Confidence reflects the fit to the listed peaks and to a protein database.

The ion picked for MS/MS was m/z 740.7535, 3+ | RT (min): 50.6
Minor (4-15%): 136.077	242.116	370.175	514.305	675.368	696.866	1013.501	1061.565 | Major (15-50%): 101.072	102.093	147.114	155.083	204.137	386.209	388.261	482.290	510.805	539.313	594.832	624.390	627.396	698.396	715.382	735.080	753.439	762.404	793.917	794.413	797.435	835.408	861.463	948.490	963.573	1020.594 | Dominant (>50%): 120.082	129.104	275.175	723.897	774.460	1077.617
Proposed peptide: KLNSAIFPGSQGGPLEHVIAGK
How sure: near certain
Molecular formula: C100H162N28O29; Calculated mass: 2219.2063 Da; Precursor error: +14.6 ppm; Share of listed intensity explained: 81%; Neutral mass: 2219.239 Da; Order not shown by the fragments: K1-A5, G9-Q11, P14-L15, H17-V18
Matched peaks:
101.072	imm(Q)
120.082	imm(F)
129.104	y1-H2O
147.114	y1
155.083	PG internal
204.137	y2
242.116	PGS internal
275.175	y3
370.175	PGSQ internal
386.209	LNSA internal
388.261	y4
482.290	y9^2
510.805	y10^2
514.305	b5
539.313	y11^2
594.832	y12-NH3^2
624.390	y6
627.396	b6
675.368	y14^2
715.382	y15-NH3^2
723.897	y15^2
735.080	p-NH3^3
753.439	y7
774.460	b7
797.435	y16^2
963.573	y9
1020.594	y10
1077.617	y11

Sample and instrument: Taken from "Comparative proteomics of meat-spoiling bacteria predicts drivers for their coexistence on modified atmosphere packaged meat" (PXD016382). The sample: material: bacterial cells; medium: meat simulation medium; time: exponential growth phase. The protein sample was treated with trypsin for digestion. Note that the data were acquired on Q Exactive HF-X with HCD fragmentation.